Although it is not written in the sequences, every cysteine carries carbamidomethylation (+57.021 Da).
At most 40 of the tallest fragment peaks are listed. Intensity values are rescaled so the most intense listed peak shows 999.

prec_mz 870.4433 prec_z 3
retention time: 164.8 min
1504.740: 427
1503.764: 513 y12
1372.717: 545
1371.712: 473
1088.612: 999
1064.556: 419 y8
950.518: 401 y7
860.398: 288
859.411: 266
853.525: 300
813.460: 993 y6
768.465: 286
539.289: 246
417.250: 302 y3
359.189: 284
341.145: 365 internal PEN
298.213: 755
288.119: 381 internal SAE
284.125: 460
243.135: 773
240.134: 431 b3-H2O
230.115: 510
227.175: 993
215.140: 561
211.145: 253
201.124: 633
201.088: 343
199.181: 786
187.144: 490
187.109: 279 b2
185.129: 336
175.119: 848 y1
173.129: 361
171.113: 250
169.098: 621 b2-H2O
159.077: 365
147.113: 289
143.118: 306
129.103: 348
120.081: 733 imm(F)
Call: VSAEMGLTVFAPENVNHPLWIER (prob. 90%)
Molecular formula: C118H181N31O34S
Calculated mass: 2608.3108 Da
Intensity explained: 33%
Cleavages seen: 7 of 22
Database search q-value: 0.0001
Species: Proteus mirabilis
Neutral mass: 2608.308 Da
Order not shown by the fragments: V1-S2, A3-A11, P12-V15, P18-W20, I21-E22

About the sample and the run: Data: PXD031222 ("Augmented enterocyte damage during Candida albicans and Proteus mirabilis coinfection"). Species in the dataset: Candida albicans and Proteus mirabilis HI4320. The study asks why coinfection of enterocytes with Candida albicans and Proteus mirabilis causes more host cell damage than either microbe alone. For proteomics, P. mirabilis was grown in plain cell culture medium (KBM) or in Candida-conditioned KBM (CCM) for 5 h. Bacterial pellets (proteome) and supernatants (secretome) were analysed to compare hemolysin HpmA abundance. The sample was digested using trypsin. The mass spectrometer was Q Exactive HF.